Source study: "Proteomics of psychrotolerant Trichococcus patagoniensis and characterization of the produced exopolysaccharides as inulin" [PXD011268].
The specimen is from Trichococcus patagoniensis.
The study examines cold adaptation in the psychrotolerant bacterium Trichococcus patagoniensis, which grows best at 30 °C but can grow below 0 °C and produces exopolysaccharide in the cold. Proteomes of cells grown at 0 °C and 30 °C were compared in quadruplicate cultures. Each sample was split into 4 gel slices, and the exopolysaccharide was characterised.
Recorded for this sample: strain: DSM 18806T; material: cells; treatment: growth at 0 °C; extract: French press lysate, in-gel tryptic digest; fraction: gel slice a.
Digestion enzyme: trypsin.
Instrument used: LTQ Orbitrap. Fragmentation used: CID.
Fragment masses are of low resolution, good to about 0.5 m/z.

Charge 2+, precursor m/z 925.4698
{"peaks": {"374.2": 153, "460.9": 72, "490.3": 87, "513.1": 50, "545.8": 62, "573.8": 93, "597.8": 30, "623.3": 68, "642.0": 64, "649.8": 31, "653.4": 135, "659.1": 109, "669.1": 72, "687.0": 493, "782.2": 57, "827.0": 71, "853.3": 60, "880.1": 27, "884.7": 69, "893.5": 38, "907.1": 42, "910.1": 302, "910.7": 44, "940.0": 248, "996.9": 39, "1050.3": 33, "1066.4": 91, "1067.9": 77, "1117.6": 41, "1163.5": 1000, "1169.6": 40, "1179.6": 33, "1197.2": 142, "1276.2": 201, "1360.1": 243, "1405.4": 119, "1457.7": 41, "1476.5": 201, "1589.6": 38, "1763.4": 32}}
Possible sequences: {"M[Oxidation]LIAELPGVGAEYPMSR": "99%"}
Modified residues: oxidation on M1
Monoisotopic mass: 1848.9114 Da
Bond coverage: 12 of 16
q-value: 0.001
Source protein: Aldehyde-alcohol dehydrogenase (C8U37_1337, A0A2T5I843)
Position in protein: 332-348
Organism: Trichococcus patagoniensis
Measured neutral mass: 1848.925 Da
Residues the ladder does not order: M1-L2, G8-V9, M15-R17
Peak annotations:
m/z 490.3: y4
m/z 653.4: y5
m/z 782.2: y6
m/z 853.3: y7
m/z 910.1: y8
m/z 1066.4: y10
m/z 1163.5: y11
m/z 1276.2: y12
m/z 1405.4: y13
m/z 1476.5: y14
m/z 1589.6: y15
m/z 374.2: b3
m/z 687.0: b6
m/z 1197.2: b12
m/z 1457.7: b14
m/z 669.1: b6-H2O
m/z 1050.3: b11-H2O
m/z 1179.6: b12-H2O
m/z 659.1: a6
m/z 1169.6: a12